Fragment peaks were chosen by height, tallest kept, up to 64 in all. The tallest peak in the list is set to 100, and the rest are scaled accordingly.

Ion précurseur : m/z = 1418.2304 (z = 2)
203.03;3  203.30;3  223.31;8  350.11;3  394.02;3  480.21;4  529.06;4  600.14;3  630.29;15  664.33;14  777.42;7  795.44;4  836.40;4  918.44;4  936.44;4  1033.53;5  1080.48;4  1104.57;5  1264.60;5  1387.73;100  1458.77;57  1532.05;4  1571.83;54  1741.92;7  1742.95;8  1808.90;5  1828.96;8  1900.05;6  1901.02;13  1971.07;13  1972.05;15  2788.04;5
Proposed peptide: TTM[Oxidation]SDSLLAASGIIAPSVAGQALALDSMK [90%]
Molecular formula: C120H207N31O43S2 | Calculated mass: 2834.4405 Da | Precursor error: +2.0 ppm | Share of listed intensity explained: 74% | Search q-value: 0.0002 | Taxon: Nitrososphaera viennensis | Measured neutral mass: 2834.446 Da
What each peak is: 1387.73 is y14 | 1458.77 is y15 | 1571.83 is y16 | 664.33 is y6 | 1971.07 is y21 | 1828.96 is y19 | 1741.92 is y18 | 777.42 is y7 | 1900.05 is y20 | 1264.60 is b13 | 1104.57 is y11 | 1033.53 is y10 | 918.44 is b9-H2O | 480.21 is y4 | 936.44 is b9

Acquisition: Sample organism: Nitrososphaera viennensis EN76. Conditions of this sample: strain: EN76; material: cells; treatment: copper limitation (TETA chelator); time: 13 days; extract: TRIzol protein extract. The digesting enzyme was trypsin. Mass spectrometer used: Q Exactive Plus. Charge deconvolution was applied to those fragments whose charge was readable.